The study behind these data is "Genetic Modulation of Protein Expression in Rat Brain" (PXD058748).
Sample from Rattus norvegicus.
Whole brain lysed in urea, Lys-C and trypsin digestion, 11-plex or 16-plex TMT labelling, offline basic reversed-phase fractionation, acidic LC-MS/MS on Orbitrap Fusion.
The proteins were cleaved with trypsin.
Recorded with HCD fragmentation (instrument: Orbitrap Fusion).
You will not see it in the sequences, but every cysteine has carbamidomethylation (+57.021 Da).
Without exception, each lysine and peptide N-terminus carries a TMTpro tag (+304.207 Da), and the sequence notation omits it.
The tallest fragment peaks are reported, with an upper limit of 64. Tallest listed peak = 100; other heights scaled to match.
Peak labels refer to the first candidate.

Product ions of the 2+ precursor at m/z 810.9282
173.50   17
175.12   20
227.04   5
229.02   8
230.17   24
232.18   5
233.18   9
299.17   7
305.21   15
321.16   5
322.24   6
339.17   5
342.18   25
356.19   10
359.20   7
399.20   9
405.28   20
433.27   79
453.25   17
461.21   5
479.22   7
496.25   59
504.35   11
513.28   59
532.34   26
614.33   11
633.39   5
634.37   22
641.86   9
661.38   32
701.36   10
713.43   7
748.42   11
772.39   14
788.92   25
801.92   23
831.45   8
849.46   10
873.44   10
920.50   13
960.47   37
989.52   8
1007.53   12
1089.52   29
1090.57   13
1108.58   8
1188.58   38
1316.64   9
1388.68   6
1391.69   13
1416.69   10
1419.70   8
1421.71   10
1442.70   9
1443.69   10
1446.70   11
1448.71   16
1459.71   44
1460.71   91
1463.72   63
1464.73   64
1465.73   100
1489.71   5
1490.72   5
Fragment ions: 175.12: y1 +R; 359.20: y3 +PS; 513.28: y5 +PG; 614.33: y6 +T; 701.36: y7 +S; 772.39: y8 +A; 873.44: y9 +T; 960.47: y10 +S; 1089.52: y11 +E; 1188.58: y12 +V; 433.27: b1 +Q; 532.34: b2 +V; 661.38: b3 +E; 748.42: b4 +S; 849.46: b5 +T; 920.50: b6 +A; 1007.53: b7 +S; 1108.58: b8 +T; 342.18: y3-NH3; 399.20: y4-NH3; 496.25: y5-NH3; 831.45: b5-H2O; 989.52: b7-H2O; 1090.57: b8-H2O; 405.28: a1; 504.35: a2; 633.39: a3; 801.92: parent-H2O(2+); 339.17: internal-PGPS; 305.21: cleaved tag
Likeliest peptide: QVESTASTPGPSR
Probability correct: 0.99
Modifications: only the fixed ones; Elemental formula: C61[13C]7H114N18[15N]2O25; Theoretical neutral mass: 1619.8440 Da; Explained intensity: 49%; Backbone bonds with an ion: 10 of 12; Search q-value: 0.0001; Residues whose order the peaks leave open: P9-G10, P11-S12